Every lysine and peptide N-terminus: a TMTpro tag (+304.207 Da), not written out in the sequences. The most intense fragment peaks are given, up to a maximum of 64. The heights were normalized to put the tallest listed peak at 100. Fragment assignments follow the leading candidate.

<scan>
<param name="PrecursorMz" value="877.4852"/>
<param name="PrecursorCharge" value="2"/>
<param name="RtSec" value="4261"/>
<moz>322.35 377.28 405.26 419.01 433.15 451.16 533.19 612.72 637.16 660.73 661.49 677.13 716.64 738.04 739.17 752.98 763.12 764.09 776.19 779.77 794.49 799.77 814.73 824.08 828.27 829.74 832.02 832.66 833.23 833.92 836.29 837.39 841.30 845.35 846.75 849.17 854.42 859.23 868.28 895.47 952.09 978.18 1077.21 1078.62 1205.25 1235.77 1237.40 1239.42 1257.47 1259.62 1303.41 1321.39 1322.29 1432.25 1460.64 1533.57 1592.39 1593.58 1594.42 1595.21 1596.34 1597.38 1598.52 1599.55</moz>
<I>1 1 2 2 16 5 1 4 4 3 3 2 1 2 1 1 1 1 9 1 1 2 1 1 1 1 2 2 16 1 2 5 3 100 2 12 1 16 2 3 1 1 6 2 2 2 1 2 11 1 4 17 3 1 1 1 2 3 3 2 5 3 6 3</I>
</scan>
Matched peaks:
| m/z | ion |
|---|---|
| 451.16 | y(1) +K |
| 637.16 | y(3) +GE |
| 738.04 | y(4) +T |
| 1077.21 | y(7) +PEL |
| 612.72 | y(8)²⁺ +M(+15.99) |
| 1321.39 | y(9) +P |
| 661.49 | y(9)²⁺ |
| 433.15 | b(1) +Q |
| 677.13 | b(3) +PM(+15.99) |
| 833.23 | y(5)-H2O |
| 868.28 | parent-H2O²⁺ |
| 739.17 | y(4) isotope |
| 1322.29 | y(9) isotope |
Top hit: QPM(+15.99)PELTGEK - good
Chemical formula: C64[13C]14H130N14[15N]4O24S
Calculated mass: 1752.9577 Da
Cleavages seen: 6 of 9
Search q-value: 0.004
Measured neutral mass: 1752.956 Da

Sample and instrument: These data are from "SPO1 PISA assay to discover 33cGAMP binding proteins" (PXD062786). Organism(s): Bacillus phage SPO1. Sample conditions: material: phage-infected cell lysate; extract: soluble protein after heat treatment (PISA); multiplexed conditions: buffer control, 3′3′-cGAMP 200 µM, 3′3′-cGG 200 µM; heat gradient 48–58 °C. Proteins were cut into peptides with trypsin. MS instrument: Orbitrap Eclipse | fragmentation: CID. Fragment masses are of low resolution, good to about 0.5 m/z.